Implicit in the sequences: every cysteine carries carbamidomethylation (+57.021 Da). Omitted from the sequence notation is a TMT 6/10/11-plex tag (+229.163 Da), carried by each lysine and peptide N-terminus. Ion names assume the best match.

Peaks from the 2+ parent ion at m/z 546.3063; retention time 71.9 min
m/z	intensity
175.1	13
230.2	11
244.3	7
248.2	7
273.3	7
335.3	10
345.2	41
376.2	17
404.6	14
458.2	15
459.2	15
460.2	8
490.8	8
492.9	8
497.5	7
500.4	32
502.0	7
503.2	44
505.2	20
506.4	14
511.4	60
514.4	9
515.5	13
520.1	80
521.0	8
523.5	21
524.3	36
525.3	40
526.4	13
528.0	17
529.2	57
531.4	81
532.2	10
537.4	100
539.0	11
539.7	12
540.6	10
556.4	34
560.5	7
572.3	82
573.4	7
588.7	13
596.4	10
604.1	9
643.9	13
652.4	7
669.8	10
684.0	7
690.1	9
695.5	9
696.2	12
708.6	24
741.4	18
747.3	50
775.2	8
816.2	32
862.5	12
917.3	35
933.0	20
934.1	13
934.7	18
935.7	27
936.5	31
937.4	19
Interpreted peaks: y(1) 175.1, b(1) 345.2, b(2) 458.2, y(4)-H2O 502.0, y(4) 520.1, y(4) M+1 521.0, p-H2O++ 537.4, b(3) 572.3, b(3) M+1 573.4, y(6) 747.3, b(5) 816.2, b(6) 917.3
Top candidate: DLNPFTR
Confidence: 95%
Chemical formula: C46[13C]4H79N12[15N]O14
Theoretical neutral mass: 1090.5974 Da
Error: +0.6 ppm
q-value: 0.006
From protein: Threonylcarbamoyl-AMP synthase (Yrdc, Q3U5F4)
Protein positions: 163-169
Protein's organism: Mus musculus
Measured neutral mass: 1090.598 Da

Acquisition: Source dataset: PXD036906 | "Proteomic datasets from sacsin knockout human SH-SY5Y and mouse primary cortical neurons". Derived from Mus musculus. Proteolysis: trypsin. The experiment used CID for fragmentation. Fragments were measured at unit resolution, so match them within 0.5 m/z.